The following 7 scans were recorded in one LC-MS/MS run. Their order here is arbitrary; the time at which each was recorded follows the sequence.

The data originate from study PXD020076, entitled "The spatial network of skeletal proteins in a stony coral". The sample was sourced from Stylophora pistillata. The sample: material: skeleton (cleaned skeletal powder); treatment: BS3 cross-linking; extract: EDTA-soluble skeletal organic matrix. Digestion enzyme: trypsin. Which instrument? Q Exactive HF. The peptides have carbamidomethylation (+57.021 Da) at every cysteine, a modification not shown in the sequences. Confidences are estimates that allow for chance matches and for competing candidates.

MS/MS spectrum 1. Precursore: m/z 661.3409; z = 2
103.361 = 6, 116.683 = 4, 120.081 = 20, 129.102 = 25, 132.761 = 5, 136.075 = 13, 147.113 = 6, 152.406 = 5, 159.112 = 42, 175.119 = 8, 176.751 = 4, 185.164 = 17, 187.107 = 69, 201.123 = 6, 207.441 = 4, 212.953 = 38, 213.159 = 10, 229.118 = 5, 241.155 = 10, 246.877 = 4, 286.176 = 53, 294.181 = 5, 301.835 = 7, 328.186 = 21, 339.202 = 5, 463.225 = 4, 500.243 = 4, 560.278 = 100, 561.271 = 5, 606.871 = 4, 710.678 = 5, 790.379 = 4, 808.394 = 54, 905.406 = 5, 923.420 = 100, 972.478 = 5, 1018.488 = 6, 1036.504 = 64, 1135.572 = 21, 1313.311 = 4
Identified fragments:
mz,ion
175.119,y1
463.225,y5
560.278,y6
808.394,y8
923.420,y9
1036.504,y10
1135.572,y11
187.107,b2
286.176,b3
790.379,y8-H2O
905.406,y9-H2O
1018.488,y10-H2O
159.112,a2
185.164,int(VL-CO)
201.123,int(LD-CO)
213.159,int(VL)
229.118,int(LD)
328.186,int(VLD)
120.081,F immonium
ID: SVVLDFTPGSSGR
Estimated confidence: secure
Recorded at 72.8 min

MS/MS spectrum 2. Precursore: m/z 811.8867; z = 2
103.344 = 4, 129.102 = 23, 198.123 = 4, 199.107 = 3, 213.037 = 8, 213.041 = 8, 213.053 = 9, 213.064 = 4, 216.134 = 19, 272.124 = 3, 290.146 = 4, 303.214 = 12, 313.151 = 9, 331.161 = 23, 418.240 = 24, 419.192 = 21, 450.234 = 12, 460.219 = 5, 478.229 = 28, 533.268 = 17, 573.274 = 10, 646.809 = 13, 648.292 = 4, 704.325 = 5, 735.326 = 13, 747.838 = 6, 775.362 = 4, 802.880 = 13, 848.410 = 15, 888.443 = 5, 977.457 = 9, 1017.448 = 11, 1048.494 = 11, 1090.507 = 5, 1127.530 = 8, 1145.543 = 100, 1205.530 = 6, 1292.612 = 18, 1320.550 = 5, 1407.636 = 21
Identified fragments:
mz,ion
303.214,y2
418.240,y3
533.268,y4
648.292,y5
735.326,y6
848.410,y7
977.457,y8
1048.494,y9
1145.543,y10
573.274,y10 2+
1292.612,y11
646.809,y11 2+
1407.636,y12
704.325,y12 2+
216.134,b2
331.161,b3
478.229,b4
775.362,b7
888.443,b8
1090.507,b10
1205.530,b11
1320.550,b12
129.102,y1-H2O
1127.530,y10-H2O
198.123,b2-H2O
199.107,b2-NH3
313.151,b3-H2O
460.219,b4-H2O
450.234,a4
802.880,precursor-H2O 2+
ID: SKDFPAEISDDDRK
Estimated confidence: secure
Recorded at 40.7 min

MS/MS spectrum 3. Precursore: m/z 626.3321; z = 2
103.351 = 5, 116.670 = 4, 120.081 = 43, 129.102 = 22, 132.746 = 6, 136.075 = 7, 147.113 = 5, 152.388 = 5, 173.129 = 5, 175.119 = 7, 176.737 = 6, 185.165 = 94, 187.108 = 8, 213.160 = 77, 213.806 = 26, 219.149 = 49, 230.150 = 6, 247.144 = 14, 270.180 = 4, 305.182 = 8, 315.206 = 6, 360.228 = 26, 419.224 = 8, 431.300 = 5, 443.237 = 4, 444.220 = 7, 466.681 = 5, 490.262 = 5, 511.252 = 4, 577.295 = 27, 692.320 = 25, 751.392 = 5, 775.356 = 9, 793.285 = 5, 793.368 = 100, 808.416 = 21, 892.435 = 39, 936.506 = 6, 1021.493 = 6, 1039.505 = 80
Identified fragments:
mz,ion
147.113,y1
305.182,y3
419.224,y4
490.262,y5
577.295,y6
692.320,y7
793.368,y8
892.435,y9
1039.505,y10
213.160,b2
360.228,b3
129.102,y1-H2O
187.108,y2-NH3
775.356,y8-H2O
1021.493,y10-H2O
511.252,y10-H2O 2+
185.165,a2
219.149,int(VF-CO)
247.144,int(VF)
120.081,F immonium
ID: LVFVTDSANTGK
Estimated confidence: secure
Recorded at 56.9 min

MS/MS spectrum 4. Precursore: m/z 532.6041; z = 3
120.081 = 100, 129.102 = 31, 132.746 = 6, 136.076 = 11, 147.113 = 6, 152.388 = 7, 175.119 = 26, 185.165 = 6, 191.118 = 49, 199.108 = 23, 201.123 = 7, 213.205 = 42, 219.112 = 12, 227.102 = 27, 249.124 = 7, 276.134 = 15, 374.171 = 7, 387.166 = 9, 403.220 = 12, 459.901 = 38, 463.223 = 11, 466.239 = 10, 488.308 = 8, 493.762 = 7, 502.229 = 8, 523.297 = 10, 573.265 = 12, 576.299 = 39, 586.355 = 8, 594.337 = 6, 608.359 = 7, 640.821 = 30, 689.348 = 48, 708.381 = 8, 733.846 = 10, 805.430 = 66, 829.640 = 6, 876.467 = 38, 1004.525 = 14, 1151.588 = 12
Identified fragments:
mz,ion
175.119,y1
466.239,y3
594.337,y4
708.381,y5
805.430,y6
403.220,y6 2+
876.467,y7
1004.525,y8
1151.588,y9
576.299,y9 2+
640.821,y10 2+
689.348,y11 2+
459.901,y11 3+
219.112,b2
191.118,a2
199.108,int(PE-CO)
227.102,int(PE)
276.134,int(FQ)
374.171,int(PEF)
502.229,int(PEFQ)
573.265,int(PEFQA)
120.081,F immonium
136.076,Y immonium
ID: FAPEFQAPNKYQR
Estimated confidence: secure
Recorded at 54.8 min

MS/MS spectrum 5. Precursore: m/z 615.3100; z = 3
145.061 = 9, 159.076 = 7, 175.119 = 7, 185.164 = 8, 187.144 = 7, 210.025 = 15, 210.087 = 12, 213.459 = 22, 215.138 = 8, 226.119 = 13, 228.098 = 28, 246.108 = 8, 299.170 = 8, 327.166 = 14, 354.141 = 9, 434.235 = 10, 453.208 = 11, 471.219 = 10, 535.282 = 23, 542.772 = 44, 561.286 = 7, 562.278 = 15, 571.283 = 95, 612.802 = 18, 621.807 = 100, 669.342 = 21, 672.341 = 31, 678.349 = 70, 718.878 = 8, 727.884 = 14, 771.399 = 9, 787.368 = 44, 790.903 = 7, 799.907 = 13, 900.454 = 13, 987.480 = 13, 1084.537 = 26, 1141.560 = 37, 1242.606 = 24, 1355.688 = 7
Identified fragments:
mz,ion
175.119,y1
434.235,y4
535.282,y5
672.341,y6
787.368,y7
900.454,y8
987.480,y9
1084.537,y10
542.772,y10 2+
1141.560,y11
571.283,y11 2+
1242.606,y12
621.807,y12 2+
1355.688,y13
678.349,y13 2+
727.884,y14 2+
771.399,y15 2+
799.907,y16 2+
145.061,b2
246.108,b3
562.278,y11-H2O 2+
612.802,y12-H2O 2+
669.342,y13-H2O 2+
718.878,y14-H2O 2+
790.903,y16-H2O 2+
228.098,b3-H2O
471.219,b6-H2O
159.076,int(TG)
187.144,int(LT-CO)
215.138,int(LT)
354.141,int(DHT)
453.208,int(SIDH)
ID: GSTGSVLTGPSIDHTTGTR
Estimated confidence: secure
Recorded at 48.6 min

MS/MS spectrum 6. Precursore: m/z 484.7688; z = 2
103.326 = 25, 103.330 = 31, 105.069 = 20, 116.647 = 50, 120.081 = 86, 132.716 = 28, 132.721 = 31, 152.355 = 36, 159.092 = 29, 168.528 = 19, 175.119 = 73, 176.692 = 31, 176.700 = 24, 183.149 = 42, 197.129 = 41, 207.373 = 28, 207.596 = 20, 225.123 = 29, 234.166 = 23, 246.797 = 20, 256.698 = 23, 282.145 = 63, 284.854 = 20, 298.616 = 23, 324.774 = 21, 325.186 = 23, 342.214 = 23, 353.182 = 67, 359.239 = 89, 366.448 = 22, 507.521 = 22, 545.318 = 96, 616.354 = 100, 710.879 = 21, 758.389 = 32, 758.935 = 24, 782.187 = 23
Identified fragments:
mz,ion
175.119,y1
359.239,y3
545.318,y4
616.354,y5
225.123,b2
282.145,b3
353.182,b4
342.214,y3-NH3
197.129,a2
325.186,a4
159.092,W immonium
ID: [Gln->pyro-Glu]-QIGAAWAIR
Estimated confidence: secure
Recorded at 90.7 min

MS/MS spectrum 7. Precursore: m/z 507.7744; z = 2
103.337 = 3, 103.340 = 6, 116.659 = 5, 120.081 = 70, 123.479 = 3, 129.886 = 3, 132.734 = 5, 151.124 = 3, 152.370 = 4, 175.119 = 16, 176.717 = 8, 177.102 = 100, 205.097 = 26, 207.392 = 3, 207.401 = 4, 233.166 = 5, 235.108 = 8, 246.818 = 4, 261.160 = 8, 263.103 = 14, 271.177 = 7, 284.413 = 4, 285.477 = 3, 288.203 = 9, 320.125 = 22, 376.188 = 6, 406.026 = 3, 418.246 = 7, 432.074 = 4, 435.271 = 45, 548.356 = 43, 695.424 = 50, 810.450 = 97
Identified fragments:
mz,ion
175.119,y1
288.203,y2
435.271,y3
548.356,y4
695.424,y5
810.450,y6
205.097,b2
320.125,b3
271.177,y2-NH3
418.246,y3-NH3
177.102,a2
233.166,int(FL-CO)
235.108,int(FD-CO)
261.160,int(FL)
263.103,int(FD)
376.188,int(DFL)
120.081,F immonium
ID: GFDFLFLR
Estimated confidence: secure
Recorded at 106.9 min